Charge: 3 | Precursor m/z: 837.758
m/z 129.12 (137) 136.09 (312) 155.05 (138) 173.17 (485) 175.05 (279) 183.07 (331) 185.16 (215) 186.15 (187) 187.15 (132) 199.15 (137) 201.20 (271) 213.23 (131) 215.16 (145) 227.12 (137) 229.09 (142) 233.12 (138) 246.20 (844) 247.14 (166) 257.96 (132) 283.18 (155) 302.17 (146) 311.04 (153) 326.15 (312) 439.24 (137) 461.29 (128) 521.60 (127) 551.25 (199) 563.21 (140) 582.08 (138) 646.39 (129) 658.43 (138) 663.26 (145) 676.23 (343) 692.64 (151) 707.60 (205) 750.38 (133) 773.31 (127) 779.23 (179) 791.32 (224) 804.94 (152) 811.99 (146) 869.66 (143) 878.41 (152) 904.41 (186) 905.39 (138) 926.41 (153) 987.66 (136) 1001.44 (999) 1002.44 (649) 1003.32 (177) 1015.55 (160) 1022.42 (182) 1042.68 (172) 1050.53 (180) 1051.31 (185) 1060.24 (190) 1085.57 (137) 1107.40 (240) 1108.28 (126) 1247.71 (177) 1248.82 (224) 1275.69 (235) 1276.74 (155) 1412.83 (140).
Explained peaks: 175.05 [y1 +R] | 246.20 [y2 +A] | 563.21 [y5 +MAD] | 676.23 [y6 +I] | 791.32 [y7 +D] | 904.41 [y8 +L] | 1001.44 [y9 +P] | 987.66 [y18(2+)] | 201.20 [b2 +SI] | 229.09 [y2-NH3] | 773.31 [y7-H2O] | 1050.53 [y20-H3PO4(2+)] | 183.07 [b2-H2O] | 750.38 [b8-H3PO4] | 1275.69 [b13-H3PO4] | 1412.83 [b14-H3PO4] | 811.99 [b16-H3PO4(2+)] | 869.66 [b17-H3PO4(2+)] | 173.17 [a2] | 905.39 [y8 isotope] | 1002.44 [y9 isotope] | 1276.74 [b13-H3PO4 isotope]
Top hit: SIIGS[Phospho]PGRPFPALHPLDIMADAR (prob. 0.98)
Calculated mass: 2510.2505 Da | Explained intensity: 48% | Protein match: Nuclear receptor corepressor 2 (Ncor2, Q9WU42) | Position in protein: 1445-1467 | Precursor neutral mass: 2510.252 Da

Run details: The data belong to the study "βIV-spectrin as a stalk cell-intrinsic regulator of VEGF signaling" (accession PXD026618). Species: Mus musculus. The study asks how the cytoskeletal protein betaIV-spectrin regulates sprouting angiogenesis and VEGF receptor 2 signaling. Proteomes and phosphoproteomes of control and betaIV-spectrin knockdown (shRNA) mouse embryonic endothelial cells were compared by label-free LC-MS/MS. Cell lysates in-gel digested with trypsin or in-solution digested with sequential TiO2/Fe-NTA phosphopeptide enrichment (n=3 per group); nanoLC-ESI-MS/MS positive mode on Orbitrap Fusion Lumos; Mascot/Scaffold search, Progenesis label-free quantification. The instrument in this experiment was Orbitrap Fusion Lumos. Fragment m/z values are accurate only to about 0.5.